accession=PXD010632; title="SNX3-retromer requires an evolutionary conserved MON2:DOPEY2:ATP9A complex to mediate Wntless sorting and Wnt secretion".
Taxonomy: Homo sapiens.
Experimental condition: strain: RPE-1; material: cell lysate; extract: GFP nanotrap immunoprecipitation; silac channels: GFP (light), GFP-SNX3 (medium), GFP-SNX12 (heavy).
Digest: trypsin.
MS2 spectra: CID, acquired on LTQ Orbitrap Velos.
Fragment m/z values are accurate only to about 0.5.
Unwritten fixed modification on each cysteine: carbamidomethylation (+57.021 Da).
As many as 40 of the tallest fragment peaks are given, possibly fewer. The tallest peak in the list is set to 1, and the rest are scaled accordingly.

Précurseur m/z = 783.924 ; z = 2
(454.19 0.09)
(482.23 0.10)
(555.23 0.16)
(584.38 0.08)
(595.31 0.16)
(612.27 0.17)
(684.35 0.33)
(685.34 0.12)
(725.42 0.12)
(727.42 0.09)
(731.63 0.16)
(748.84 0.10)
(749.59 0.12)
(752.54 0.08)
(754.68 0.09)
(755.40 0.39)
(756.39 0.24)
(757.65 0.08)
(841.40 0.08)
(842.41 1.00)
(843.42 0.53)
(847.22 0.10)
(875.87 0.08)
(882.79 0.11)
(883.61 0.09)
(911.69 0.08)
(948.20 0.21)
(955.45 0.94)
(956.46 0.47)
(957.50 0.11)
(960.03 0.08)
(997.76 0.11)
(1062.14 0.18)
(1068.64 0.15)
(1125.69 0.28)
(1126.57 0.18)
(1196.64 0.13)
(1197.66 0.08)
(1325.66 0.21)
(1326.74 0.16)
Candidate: LQEAGILSAEELQR(+10)
Assignment confidence: very strong, 99%
Alternatives: none in contention
Mods: a heavy SILAC label on R14
Chemical formula: C60[13C]6H113N15[15N]4O24
Calculated monoisotopic mass: 1565.8289 Da
Explained intensity: 76%
Backbone bonds with an ion: 10 of 13
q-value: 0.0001
Residues whose order the peaks leave open: E11-R14
Annotated peaks:
(454.19 0.09) <n/a>
(482.23 0.10) <b5-NH3>
(555.23 0.16) <y4>
(584.38 0.08) <a6>
(595.31 0.16) <b6-NH3>
(612.27 0.17) <b6>
(684.35 0.33) <y5>
(685.34 0.12) <y5 M+1>
(725.42 0.12) <b7>
(727.42 0.09) <y13^2>
(731.63 0.16) <n/a>
(748.84 0.10) <n/a>
(749.59 0.12) <n/a>
(752.54 0.08) <n/a>
(754.68 0.09) <n/a>
(755.40 0.39) <y6>
(756.39 0.24) <y6 M+1>
(757.65 0.08) <n/a>
(841.40 0.08) <n/a>
(842.41 1.00) <y7>
(843.42 0.53) <y7 M+1>
(847.22 0.10) <n/a>
(875.87 0.08) <n/a>
(882.79 0.11) <n/a>
(883.61 0.09) <n/a>
(911.69 0.08) <n/a>
(948.20 0.21) <n/a>
(955.45 0.94) <y8>
(956.46 0.47) <y8 M+1>
(957.50 0.11) <n/a>
(960.03 0.08) <n/a>
(997.76 0.11) <n/a>
(1062.14 0.18) <n/a>
(1068.64 0.15) <y9>
(1125.69 0.28) <y10>
(1126.57 0.18) <y10 M+1>
(1196.64 0.13) <y11>
(1197.66 0.08) <y11 M+1>
(1325.66 0.21) <y12>
(1326.74 0.16) <y12 M+1>